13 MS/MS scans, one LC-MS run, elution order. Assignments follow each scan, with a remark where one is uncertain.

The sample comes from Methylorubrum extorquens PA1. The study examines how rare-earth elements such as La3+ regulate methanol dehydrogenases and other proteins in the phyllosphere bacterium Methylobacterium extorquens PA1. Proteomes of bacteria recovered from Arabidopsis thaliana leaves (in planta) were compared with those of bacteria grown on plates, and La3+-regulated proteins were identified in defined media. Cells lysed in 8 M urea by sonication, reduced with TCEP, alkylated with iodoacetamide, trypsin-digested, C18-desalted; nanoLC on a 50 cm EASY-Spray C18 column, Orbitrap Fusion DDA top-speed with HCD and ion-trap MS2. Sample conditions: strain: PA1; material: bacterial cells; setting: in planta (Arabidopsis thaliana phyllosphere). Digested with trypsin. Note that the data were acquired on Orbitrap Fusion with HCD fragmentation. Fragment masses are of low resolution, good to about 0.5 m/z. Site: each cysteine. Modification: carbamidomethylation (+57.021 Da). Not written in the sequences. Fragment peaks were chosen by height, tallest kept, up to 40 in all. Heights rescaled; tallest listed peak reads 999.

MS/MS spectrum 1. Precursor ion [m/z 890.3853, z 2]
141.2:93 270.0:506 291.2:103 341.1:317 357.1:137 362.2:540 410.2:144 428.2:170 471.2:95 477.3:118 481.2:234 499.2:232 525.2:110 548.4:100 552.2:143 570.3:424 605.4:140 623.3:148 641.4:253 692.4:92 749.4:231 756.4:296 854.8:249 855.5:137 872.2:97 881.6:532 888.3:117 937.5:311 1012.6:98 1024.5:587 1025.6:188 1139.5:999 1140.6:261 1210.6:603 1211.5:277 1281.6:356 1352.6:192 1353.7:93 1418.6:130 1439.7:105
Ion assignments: a2 at 141.2, y3 at 291.2, b4 at 341.1, y4 at 362.2, b5-H2O at 410.2, b5 at 428.2, y5 at 477.3, b6-H2O at 481.2, b6 at 499.2, y6 at 548.4, b7-H2O at 552.2, b7 at 570.3, y7 at 605.4, b8-H2O at 623.3, b8 at 641.4, y8 at 692.4, y9 at 749.4, b9 at 756.4, y20++ at 854.8, prec-H2O++ at 881.6, y11 at 937.5, y12 at 1024.5, y12 isotope at 1025.6, y13 at 1139.5, y13 isotope at 1140.6, y14 at 1210.6, y14 isotope at 1211.5, y15 at 1281.6, y16 at 1352.6, y16 isotope at 1353.7, b17 at 1418.6, y17 at 1439.7
Ranking:
1. APGDSAAAN[Deamidated]SSTGSGADAGSK, probability 99%
Elemental formula: C68H110N22O34; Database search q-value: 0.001; Protein: Exopolysaccharide production protein YjbE (BK022_15175, A0A1S1P7Y3); Measured neutral mass: 1778.756 Da

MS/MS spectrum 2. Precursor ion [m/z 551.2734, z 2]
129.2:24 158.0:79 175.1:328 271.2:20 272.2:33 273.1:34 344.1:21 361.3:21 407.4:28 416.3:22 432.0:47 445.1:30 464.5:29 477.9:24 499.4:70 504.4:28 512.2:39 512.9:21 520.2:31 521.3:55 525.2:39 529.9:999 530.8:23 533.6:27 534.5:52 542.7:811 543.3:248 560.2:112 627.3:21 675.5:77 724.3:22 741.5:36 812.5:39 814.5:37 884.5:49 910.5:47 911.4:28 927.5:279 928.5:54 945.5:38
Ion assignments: y1 at 175.1, b2 at 271.2, y2-NH3 at 273.1, y3 at 361.3, y7++ at 416.3, b4-NH3 at 525.2, prec-H2O++ at 542.7, y5 at 560.2, y6 at 675.5, b6-NH3 at 724.3, b6 at 741.5, b7 at 812.5, y7-NH3 at 814.5, b8-NH3 at 910.5, b8-NH3 isotope at 911.4, b8 at 927.5, b8 isotope at 928.5
Ranking:
1. [Carbamyl]-NLRDQAADR, probability 85%
Elemental formula: C42H72N18O17; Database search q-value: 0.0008; Measured neutral mass: 1100.532 Da

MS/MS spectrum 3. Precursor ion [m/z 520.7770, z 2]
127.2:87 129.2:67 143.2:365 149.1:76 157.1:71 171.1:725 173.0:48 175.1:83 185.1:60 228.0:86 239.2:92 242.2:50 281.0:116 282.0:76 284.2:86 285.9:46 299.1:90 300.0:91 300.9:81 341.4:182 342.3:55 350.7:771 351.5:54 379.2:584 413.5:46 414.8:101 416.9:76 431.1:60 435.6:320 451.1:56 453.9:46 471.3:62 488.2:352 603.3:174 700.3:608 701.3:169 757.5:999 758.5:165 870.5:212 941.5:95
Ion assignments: a2 at 143.2, y1-H2O at 157.1, b2 at 171.1, y1 at 175.1, b3 at 284.2, b4 at 341.4, y6++ at 350.7, y7++ at 379.2, y3 at 431.1, y8++ at 435.6, y4 at 488.2, y5 at 603.3, y6 at 700.3, y6 isotope at 701.3, y7 at 757.5, y7 isotope at 758.5, y8 at 870.5, y9 at 941.5
Ranking:
1. VALGPN[Deamidated]GQQR, probability 99%
Elemental formula: C43H73N15O15; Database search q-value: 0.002; Measured neutral mass: 1039.539 Da

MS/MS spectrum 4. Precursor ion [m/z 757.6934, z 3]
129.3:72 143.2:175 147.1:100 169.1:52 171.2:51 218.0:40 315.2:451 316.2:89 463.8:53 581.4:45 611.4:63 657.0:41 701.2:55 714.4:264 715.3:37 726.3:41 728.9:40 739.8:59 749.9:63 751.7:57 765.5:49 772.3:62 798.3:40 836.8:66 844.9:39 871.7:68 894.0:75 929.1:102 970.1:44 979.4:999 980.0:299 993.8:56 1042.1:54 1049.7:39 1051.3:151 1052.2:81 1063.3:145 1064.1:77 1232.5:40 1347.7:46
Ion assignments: a2 at 143.2, y1 at 147.1, b2 at 171.2, y2 at 218.0, y3 at 315.2, y9++ at 463.8, y19+++ at 701.2, a7 at 714.4, y14++ at 765.5, y17++ at 929.1, b18-H2O++ at 970.1, b18++ at 979.4, y18++ at 993.8, y19-H2O++ at 1042.1, y19++ at 1051.3, b20++ at 1063.3
Ranking:
1. GIDENGRPIYDDAN[Deamidated]RPGDPAK, probability 50%
2. GIDEN[Deamidated]GRPIYDDANRPGDPAK, probability 20%
Positional isomers that this scan does not fully resolve.
Measured neutral mass: 2270.058 Da

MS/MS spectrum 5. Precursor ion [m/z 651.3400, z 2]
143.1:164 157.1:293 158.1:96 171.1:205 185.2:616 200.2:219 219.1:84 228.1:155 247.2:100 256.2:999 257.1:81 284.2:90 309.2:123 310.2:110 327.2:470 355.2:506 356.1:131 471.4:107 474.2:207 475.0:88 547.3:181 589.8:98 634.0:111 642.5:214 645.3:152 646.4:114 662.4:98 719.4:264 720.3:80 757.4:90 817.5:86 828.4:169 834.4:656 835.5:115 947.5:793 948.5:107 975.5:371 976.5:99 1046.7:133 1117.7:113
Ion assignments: a2 or y1-H2O at 157.1, b2 at 185.2, y2-H2O or a3 at 228.1, b3 at 256.2, b4 at 355.2, b4 isotope at 356.1, y9++ at 474.2, y5 at 547.3, prec-H2O++ at 642.5, y6 at 662.4, y7 at 719.4, y7 isotope at 720.3, y8-NH3 at 817.5, y8 at 834.4, y8 isotope at 835.5, y9 at 947.5, y9 isotope at 948.5, y11 at 1117.7
Ranking:
1. AIAVIN[Deamidated]GDEATAR, probability 98%
Elemental formula: C54H92N16O21; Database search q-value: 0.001; Measured neutral mass: 1300.665 Da

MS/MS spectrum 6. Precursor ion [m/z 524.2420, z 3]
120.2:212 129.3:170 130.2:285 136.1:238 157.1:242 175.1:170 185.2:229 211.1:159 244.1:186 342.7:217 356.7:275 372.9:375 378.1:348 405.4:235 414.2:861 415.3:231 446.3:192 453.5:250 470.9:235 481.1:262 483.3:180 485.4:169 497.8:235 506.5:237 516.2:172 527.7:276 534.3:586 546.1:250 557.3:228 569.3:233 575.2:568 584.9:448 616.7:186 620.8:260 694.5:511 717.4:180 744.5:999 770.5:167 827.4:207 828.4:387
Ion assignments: y1-H2O or b2-H2O++ at 157.1, y1 or b1 at 175.1, b5++ at 356.7, y6++ at 372.9, y3 or b6-H2O++ at 405.4, b6++ at 414.2, b3 at 446.3, y4 at 534.3, b4-H2O at 557.3, b4 at 575.2, y10++ at 620.8, y6 at 744.5, b6 at 827.4
Ranking:
1. [Carbamyl]-MRDEHDPIEMVR, probability 85%
Elemental formula: C63H103N21O22S2; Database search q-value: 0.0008; Protein: Pyruvate dehydrogenase E1 component subunit alpha (pdhA, A0AAX3W968); Measured neutral mass: 1569.704 Da

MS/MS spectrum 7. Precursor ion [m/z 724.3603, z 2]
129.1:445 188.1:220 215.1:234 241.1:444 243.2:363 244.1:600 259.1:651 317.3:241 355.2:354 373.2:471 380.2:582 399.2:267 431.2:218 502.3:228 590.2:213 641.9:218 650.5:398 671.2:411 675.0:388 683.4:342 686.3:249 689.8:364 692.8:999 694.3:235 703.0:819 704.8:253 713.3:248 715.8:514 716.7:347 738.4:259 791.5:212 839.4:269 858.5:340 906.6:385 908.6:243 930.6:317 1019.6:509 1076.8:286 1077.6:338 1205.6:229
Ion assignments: y1-H2O at 129.1, b2 at 188.1, b3-H2O at 241.1, y2 at 244.1, b3 at 259.1, y3 at 373.2, b6 at 590.2, y7 at 858.5
Ranking:
1. [Carbamyl]-GSALM[Oxidation]ALEDKEPK, probability 60%
Measured neutral mass: 1446.706 Da

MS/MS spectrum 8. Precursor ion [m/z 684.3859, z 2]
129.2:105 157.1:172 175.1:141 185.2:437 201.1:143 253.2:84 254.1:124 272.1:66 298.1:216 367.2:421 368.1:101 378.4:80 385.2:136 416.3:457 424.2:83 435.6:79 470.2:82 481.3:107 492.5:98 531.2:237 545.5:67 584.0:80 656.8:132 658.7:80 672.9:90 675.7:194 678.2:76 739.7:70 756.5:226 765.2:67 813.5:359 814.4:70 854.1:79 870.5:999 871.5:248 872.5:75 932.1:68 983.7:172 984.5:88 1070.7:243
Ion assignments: a2 or y1-H2O at 157.1, y1 at 175.1, b2 at 185.2, b3 at 298.1, b4-H2O at 367.2, b4-H2O isotope at 368.1, b4 at 385.2, y4 at 416.3, y10++ at 492.5, y5 at 531.2, prec-H2O++ at 675.7, y7 at 756.5, y8 at 813.5, y8 isotope at 814.4, y9 at 870.5, y9 isotope at 871.5, y10 at 983.7, y11 at 1070.7
Ranking:
1. ALLSLGGPQN[Deamidated]GAIR, probability 98%
Elemental formula: C59H102N18O19; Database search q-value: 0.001; Protein: Tungsten-containing formylmethanofuran dehydrogenase, subunit B (Mext_1827, A0ABF7PFG9); Measured neutral mass: 1366.757 Da

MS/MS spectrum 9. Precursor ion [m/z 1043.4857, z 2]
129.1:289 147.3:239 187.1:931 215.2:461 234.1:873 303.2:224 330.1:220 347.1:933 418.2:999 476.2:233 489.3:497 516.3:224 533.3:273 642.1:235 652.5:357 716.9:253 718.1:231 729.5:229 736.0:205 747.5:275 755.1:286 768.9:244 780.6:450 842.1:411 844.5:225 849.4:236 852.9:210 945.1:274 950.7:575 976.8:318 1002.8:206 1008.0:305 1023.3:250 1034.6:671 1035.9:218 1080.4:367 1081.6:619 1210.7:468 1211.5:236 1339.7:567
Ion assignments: y1-H2O at 129.1, y1 at 147.3, a2 at 187.1, b2 at 215.2, y2 at 234.1, y3-NH3 at 330.1, y3 at 347.1, y4 at 418.2, y9++ at 476.2, y5 at 489.3, a5 at 533.3, y6 at 652.5, b7-H2O at 729.5, b7 at 747.5, y7 at 780.6, y9 at 950.7, prec-H2O++ at 1034.6, y10 at 1081.6, y11 at 1210.7, y11 isotope at 1211.5, y12 at 1339.7
Ranking:
1. TLGECGEEEMGIQYAALSK, probability 90%
Elemental formula: C87H140N22O33S2; Measured neutral mass: 2084.957 Da

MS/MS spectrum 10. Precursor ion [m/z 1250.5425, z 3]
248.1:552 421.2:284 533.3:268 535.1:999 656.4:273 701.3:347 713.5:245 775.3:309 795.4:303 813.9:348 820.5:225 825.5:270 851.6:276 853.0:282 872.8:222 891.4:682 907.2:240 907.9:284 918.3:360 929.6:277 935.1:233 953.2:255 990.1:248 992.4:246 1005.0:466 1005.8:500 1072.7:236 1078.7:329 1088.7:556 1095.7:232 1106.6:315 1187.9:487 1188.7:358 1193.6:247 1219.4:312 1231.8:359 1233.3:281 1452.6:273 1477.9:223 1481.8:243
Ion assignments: y2 at 248.1, y5 at 535.1, b15++ at 813.9, y8 at 820.5, y9 at 891.4, b17++ at 907.2, y12 at 1106.6, b11 at 1193.6
Ranking:
1. ARACTDSGCTLSCDAGEVLASATCQTGGAATLDGDTK via the M+1 peak, probability 85%
2. ARACTDSGCTLSCDAGEVLASATCQ[Deamidated]TGGAATLDGDTK, probability 5%
Either deamidation, or the instrument picked a heavier isotope.
Elemental formula: C145H242N46O62S4; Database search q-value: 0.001; Protein: Collagen triple helix repeat protein (Mchl_0838, B7L0N3); Measured neutral mass: 3748.606 Da (M+1 peak)

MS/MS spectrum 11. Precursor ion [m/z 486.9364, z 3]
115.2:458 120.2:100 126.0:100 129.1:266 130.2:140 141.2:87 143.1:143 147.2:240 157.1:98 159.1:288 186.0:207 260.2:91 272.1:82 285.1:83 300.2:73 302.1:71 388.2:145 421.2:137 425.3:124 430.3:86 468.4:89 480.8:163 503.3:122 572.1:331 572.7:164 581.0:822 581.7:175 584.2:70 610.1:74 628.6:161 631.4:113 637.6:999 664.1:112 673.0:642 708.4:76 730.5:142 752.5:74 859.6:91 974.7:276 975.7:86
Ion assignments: b1 at 115.2, y1-H2O at 129.1, y1 at 147.2, Imm-W at 159.1, b2 at 186.0, y2 at 260.2, y3 at 388.2, y7-H2O++ at 421.2, y10+++ at 425.3, y7++ at 430.3, y4 at 503.3, y9++ at 581.0, y10-H2O++ at 628.6, y5 at 631.4, y10++ at 637.6, y11++ at 673.0, y6 at 730.5, y7 at 859.6, y8 at 974.7, y8 isotope at 975.7
Ranking:
1. [Carbamyl]-AALWDEVKDKLK, probability 85%
Elemental formula: C66H107N17O20; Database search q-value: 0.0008; Protein: Phosphate ABC transporter ATP-binding protein (pstB, A0A1S1P803); Measured neutral mass: 1457.787 Da

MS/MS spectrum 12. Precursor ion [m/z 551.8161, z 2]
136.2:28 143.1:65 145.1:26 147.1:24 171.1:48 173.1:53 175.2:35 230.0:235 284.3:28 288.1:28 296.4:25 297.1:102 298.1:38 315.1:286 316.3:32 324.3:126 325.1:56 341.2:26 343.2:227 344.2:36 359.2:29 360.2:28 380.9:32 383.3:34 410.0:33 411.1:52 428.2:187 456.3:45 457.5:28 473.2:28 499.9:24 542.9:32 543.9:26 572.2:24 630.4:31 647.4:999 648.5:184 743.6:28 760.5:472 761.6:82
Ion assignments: Imm-Y at 136.2, a2 at 145.1, b2 at 173.1, y1 at 175.2, b3 at 230.0, y2 at 288.1, a4 at 315.1, y5++ at 324.3, b4 at 343.2, b5 at 456.3, prec-H2O++ at 542.9, y5-NH3 at 630.4, y5 at 647.4, y5 isotope at 648.5, y6 at 760.5, y6 isotope at 761.6
Ranking:
1. N[Deamidated]GGILPYVLR, probability 99%
Elemental formula: C51H83N13O14; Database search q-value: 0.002; Measured neutral mass: 1101.618 Da

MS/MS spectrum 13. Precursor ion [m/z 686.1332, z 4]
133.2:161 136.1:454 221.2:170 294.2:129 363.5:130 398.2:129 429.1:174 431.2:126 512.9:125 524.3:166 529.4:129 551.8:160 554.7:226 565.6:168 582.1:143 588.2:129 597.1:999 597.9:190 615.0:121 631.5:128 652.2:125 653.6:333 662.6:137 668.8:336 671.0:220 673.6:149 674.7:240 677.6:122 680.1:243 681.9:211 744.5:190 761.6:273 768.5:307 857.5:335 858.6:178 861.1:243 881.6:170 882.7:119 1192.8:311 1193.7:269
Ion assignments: Imm-Y at 136.1, b4-H2O at 398.2, b5 at 529.4, y10++ at 597.1, y5 at 631.5, y11++ or b14++ at 653.6, b8 at 744.5, y13++ at 761.6, y6 at 768.5, b9 at 857.5, b9 isotope at 858.6, y16++ at 861.1, y7 at 881.6, y7 isotope at 882.7, y10 at 1192.8, y10 isotope at 1193.7
Ranking:
1. KAESLGTGLYGAASELPTLIHLMLVR via the M+1 peak, probability 90%
Elemental formula: C123H206N32O36S; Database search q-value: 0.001; Measured neutral mass: 2740.504 Da (M+1 peak)